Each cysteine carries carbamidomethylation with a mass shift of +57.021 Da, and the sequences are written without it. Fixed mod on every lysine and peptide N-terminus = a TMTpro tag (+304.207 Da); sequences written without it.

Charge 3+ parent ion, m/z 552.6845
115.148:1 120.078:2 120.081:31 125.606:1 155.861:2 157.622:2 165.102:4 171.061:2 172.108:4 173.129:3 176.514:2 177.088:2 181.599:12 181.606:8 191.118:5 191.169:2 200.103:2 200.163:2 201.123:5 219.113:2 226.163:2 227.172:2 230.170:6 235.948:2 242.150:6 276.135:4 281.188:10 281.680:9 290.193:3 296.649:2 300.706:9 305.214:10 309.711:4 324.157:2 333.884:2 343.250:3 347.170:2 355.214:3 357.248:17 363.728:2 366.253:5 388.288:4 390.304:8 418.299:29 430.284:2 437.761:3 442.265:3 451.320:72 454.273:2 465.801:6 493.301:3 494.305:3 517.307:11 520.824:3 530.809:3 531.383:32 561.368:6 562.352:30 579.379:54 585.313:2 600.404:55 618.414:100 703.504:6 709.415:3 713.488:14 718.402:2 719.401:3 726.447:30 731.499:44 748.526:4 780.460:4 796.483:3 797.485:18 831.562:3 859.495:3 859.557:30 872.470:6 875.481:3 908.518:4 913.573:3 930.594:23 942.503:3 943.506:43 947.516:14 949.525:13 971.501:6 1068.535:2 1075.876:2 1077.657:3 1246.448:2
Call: ILSLQAFQK
Chance of being right: 0.99
Calculated monoisotopic mass: 1655.0267 Da
Mass error: +3.0 ppm
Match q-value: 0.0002
Protein match: Phosphatidate phosphatase LPIN3 (Lpin3, Q99PI4)
Location: 494-502
Observed mass: 1655.032 Da
Termini: one end was not made by the enzyme
Labelled peaks: 120.081 (F immonium); 172.108 (internal-QA-CO); 173.129 (internal-LS-CO); 191.118 (internal-AF-CO); 200.103 (internal-QA); 201.123 (internal-LS); 219.113 (internal-AF); 226.163 (y1++); 242.150 (internal-LQ); 276.135 (internal-FQ); 281.680 (y2-NH3++); 290.193 (y2++); 305.214 (cleaved tag); 347.170 (internal-QAF); 355.214 (y3-NH3++); 363.728 (y3++); 390.304 (a1); 418.299 (b1); 442.265 (internal-LSLQ); 451.320 (y1); 531.383 (b2); 561.368 (y2-H2O); 562.352 (y2-NH3); 579.379 (y2); 600.404 (b3-H2O); 618.414 (b3); 703.504 (a4); 709.415 (y3-NH3); 713.488 (b4-H2O); 726.447 (y3); 731.499 (b4); 780.460 (y4-NH3); 797.485 (y4); 831.562 (a5); 859.557 (b5); 908.518 (y5-NH3); 913.573 (b6-NH3); 930.594 (b6); 1077.657 (b7)

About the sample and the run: Sample from Mus musculus. Cleavage enzyme: trypsin. Acquisition: HCD on Orbitrap Eclipse.